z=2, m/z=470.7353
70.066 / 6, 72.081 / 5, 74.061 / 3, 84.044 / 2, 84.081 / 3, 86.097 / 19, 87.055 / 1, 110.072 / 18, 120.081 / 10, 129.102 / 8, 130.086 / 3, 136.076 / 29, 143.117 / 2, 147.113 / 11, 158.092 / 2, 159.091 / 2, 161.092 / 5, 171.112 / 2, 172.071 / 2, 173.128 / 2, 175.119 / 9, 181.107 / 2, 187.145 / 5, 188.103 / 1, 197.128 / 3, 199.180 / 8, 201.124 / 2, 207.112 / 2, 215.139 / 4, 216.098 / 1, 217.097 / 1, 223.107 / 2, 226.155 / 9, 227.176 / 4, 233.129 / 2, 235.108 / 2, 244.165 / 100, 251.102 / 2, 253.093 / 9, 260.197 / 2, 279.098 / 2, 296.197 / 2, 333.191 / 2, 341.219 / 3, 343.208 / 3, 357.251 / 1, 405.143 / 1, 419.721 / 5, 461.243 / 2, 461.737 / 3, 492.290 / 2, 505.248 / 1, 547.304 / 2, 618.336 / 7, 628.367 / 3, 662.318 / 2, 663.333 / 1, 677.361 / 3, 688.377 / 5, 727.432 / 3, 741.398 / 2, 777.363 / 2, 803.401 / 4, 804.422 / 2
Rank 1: HDWIVDR
Match confidence: good
Alternative assignments: none close
Mods: none
Formula: C42H61N13O12
Calculated monoisotopic mass: 939.4563 Da
Precursor error: -0.2 ppm
Share of listed intensity explained: 20%
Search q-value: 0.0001
From protein: Holocytochrome c-type synthase (PSYICH_LOCUS14988, A0A9P0DEK3)
Protein's organism: Psylliodes chrysocephalus
Precursor neutral mass: 939.456 Da
Stretches of unproven order: W3-D6
Peaks accounted for:
- imm. V, 72.081
- imm. L/I, 86.097
- imm. H, 110.072
- y1-NH3+, 158.092
- imm. W, 159.091
- y1+, 175.119
- b2+, 253.093
- p-H2O++, 461.737
- y5+, 688.377
- y6+, 803.401

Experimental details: Sample from Psylliodes chrysocephalus. Conditions of this sample: material: whole body, adult females (pool of 4). The proteins had been digested by trypsin. The instrument was Q Exactive, and the fragmentation method was HCD.